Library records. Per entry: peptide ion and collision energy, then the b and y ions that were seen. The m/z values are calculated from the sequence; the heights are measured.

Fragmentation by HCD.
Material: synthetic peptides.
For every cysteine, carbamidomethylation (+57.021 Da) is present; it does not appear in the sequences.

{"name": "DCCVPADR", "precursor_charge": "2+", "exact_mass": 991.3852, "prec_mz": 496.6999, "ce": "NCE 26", "ms2": {"458.24": [100, "y4"],"717.33": [49, "y6"],"276.06": [28, "b2"],"557.30": [23, "y5"],"436.10": [23, "b3"],"439.19": [7, "y7(2+)"],"535.16": [6, "b4"],"175.12": [4, "y1"],"359.17": [3, "y6(2+)"],"361.18": [2, "y3"],"290.15": [1, "y2"],"229.62": [1, "y4(2+)"],"632.22": [1, "b5"],"703.25": [1, "b6"]}}

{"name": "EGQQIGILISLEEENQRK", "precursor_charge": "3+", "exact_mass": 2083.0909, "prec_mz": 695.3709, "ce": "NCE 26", "ms2": {"764.92": [100, "y13(2+)"],"821.46": [29, "y14(2+)"],"885.49": [17, "y15(2+)"],"679.87": [15, "y11(2+)"],"736.41": [6, "y12(2+)"],"623.33": [5, "y10(2+)"],"566.78": [4, "y9(2+)"],"443.19": [3, "b4"],"556.27": [3, "b5"],"1132.56": [3, "y9"],"315.13": [2, "b3"],"932.44": [2, "y7"],"978.03": [1, "y17(2+)"],"803.40": [1, "y6"],"1045.53": [1, "y8"],"949.52": [1, "y16(2+)"],"1245.64": [1, "y10"],"674.36": [1, "y5"],"545.32": [1, "y4"],"187.07": [1, "b2"],"523.27": [1, "y8(2+)"],"147.11": [1, "y1"],"1358.73": [1, "y11"],"303.21": [1, "y2"]}}

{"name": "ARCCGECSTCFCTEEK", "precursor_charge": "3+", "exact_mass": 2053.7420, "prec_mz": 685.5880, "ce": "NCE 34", "ms2": {"734.27": [100, "b6"],"813.34": [68, "y6"],"973.38": [55, "y7"],"666.28": [46, "y5"],"147.11": [39, "y1"],"367.64": [31, "b6(2+)"],"1074.42": [28, "y8"],"506.25": [26, "y4"],"894.30": [24, "b7"],"605.23": [24, "b5"],"276.16": [23, "y2"],"548.21": [18, "b4"],"1082.38": [17, "b9"],"1161.46": [15, "y9"],"405.20": [11, "y3"],"303.12": [11, "b5(2+)"]}}

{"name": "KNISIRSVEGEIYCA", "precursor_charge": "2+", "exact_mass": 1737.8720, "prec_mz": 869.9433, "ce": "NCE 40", "ms2": {"250.09": [100, "y2"],"1213.65": [74, "b11"],"799.48": [21, "b7"],"1027.59": [15, "b9"],"1084.61": [12, "b10"],"712.45": [10, "b6"],"413.15": [10, "y3"],"356.23": [9, "b3"],"1326.74": [6, "b12"],"663.87": [6, "b12(2+)"],"556.35": [5, "b5"],"542.81": [5, "b10(2+)"],"443.26": [3, "b4"]}}

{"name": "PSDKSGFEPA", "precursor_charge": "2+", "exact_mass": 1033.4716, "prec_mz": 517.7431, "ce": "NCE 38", "ms2": {"187.11": [100, "y2"],"848.38": [12, "b8"],"428.21": [10, "b4"],"300.12": [8, "b3"],"719.34": [5, "b7"],"185.09": [4, "b2"],"937.43": [2, "y9"],"572.27": [2, "b6"],"515.25": [2, "b5"],"850.39": [1, "y8"],"424.69": [1, "b8(2+)"],"473.22": [1, "b9(2+)"],"735.37": [1, "y7"],"360.17": [1, "b7(2+)"],"316.15": [1, "y3"]}}

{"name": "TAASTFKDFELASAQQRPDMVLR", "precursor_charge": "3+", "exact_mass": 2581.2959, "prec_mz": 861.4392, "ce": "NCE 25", "ms2": {"938.47": [100, "y16(2+)"],"1002.52": [80, "y17(2+)"],"1076.05": [80, "y18(2+)"],"518.31": [50, "y4"],"1033.00": [50, "b19(2+)"],"1126.58": [46, "y19(2+)"],"173.09": [38, "b2"],"175.12": [38, "y1"],"1205.61": [37, "y21(2+)"],"880.96": [33, "y15(2+)"],"807.43": [27, "y14(2+)"],"244.13": [26, "b3"],"1170.09": [24, "y20(2+)"],"742.90": [23, "y13(2+)"],"1098.51": [21, "b10"],"1098.52": [21, "b20(2+)"],"969.47": [19, "b9"],"822.40": [17, "b8"],"730.39": [16, "y6"],"650.84": [14, "y11(2+)"],"331.16": [11, "b4"]}}

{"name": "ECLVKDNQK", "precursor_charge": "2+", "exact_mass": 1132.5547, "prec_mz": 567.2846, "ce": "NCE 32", "ms2": {"147.11": [100, "y1"],"632.34": [76, "y5"],"731.40": [74, "y6"],"844.49": [63, "y7"],"504.24": [56, "y4"],"290.08": [51, "b2"],"502.76": [36, "y8(2+)"],"859.40": [35, "b7"],"403.16": [29, "b3"],"389.21": [29, "y3"],"987.46": [28, "b8"],"275.17": [23, "y2"]}}